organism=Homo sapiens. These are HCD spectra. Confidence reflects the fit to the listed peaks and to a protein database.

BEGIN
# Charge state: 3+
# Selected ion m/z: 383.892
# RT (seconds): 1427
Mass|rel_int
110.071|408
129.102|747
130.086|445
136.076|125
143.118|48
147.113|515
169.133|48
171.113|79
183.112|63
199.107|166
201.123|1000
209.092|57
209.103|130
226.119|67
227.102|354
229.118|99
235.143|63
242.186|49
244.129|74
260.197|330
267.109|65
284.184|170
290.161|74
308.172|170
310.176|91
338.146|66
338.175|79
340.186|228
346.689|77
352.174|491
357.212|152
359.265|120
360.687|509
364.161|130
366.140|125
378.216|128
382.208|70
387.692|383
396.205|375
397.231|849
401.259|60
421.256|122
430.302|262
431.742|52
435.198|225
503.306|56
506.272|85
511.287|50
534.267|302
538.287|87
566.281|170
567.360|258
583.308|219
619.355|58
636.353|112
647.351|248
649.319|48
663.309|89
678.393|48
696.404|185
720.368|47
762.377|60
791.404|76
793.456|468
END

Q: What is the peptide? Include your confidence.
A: KDLPEHAVLK (0.99)

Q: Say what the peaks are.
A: [(147.113, "y1"), (260.197, "y2"), (359.265, "y3"), (430.302, "y4"), (567.360, "y5"), (284.184, "y5++"), (696.404, "y6"), (793.456, "y7"), (397.231, "y7++"), (511.287, "y9++"), (244.129, "b2"), (357.212, "b3"), (583.308, "b5"), (720.368, "b6"), (360.687, "b6++"), (791.404, "b7"), (396.205, "b7++"), (129.102, "y1-H2O"), (130.086, "y1-NH3"), (242.186, "y2-H2O"), (678.393, "y6-H2O"), (226.119, "b2-H2O"), (227.102, "b2-NH3"), (340.186, "b3-NH3"), (566.281, "b5-NH3"), (352.174, "b6-NH3++"), (387.692, "b7-NH3++"), (378.216, "parent-NH3+++"), (143.118, "internal-AV-CO"), (171.113, "internal-AV"), (201.123, "internal-DL-CO"), (209.103, "internal-HA"), (229.118, "internal-DL"), (267.109, "internal-EH"), (308.172, "internal-HAV"), (338.146, "internal-EHA"), (364.161, "internal-PEH"), (421.256, "internal-HAVL"), (435.198, "internal-PEHA"), (534.267, "internal-PEHAV"), (647.351, "internal-PEHAVL"), (110.071, "H immonium")]